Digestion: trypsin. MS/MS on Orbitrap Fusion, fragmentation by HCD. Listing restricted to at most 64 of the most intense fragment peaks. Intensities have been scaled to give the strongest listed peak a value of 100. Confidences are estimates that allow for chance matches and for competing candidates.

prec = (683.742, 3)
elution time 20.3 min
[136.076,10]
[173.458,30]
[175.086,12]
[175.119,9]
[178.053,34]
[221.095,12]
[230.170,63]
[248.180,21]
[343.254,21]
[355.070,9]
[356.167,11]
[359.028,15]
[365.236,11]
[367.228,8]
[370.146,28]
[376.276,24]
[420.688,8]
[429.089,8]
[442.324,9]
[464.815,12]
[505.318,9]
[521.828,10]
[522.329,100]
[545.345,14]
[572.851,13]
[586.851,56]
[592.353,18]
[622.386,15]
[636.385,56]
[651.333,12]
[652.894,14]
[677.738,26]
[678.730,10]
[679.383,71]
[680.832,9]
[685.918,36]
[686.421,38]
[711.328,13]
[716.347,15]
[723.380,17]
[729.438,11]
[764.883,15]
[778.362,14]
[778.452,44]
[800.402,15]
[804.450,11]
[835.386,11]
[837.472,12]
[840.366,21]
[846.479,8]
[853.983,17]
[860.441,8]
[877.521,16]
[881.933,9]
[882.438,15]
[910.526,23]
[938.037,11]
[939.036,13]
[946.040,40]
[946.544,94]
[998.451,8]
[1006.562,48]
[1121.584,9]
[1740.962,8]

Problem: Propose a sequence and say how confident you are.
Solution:
1. [TMT6plex]-LVK[TMT6plex]EDEVVSSEK[TMT6plex]: 99%

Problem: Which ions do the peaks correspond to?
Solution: 230.170 [whole tag]; 343.254 [b1]; 376.276 [y1]; 442.324 [b2]; 464.815 [b4²⁺]; 505.318 [y2]; 522.329 [b5²⁺]; 586.851 [b6²⁺]; 592.353 [y3]; 636.385 [b7²⁺]; 677.738 [p-H2O³⁺]; 679.383 [y4]; 685.918 [b8²⁺]; 686.421 [b8²⁺ iso1]; 729.438 [b9²⁺]; 778.452 [y5]; 804.450 [y10²⁺]; 837.472 [b11²⁺]; 853.983 [y11²⁺]; 877.521 [y6]; 1006.562 [y7]; 1121.584 [y8]

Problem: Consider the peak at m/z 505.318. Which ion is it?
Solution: The ion y2 accounts for m/z 505.318: the last 2 residues (EK), charge 1+.

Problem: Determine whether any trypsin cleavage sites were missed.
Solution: Missed cleavage count: 1; located after K3.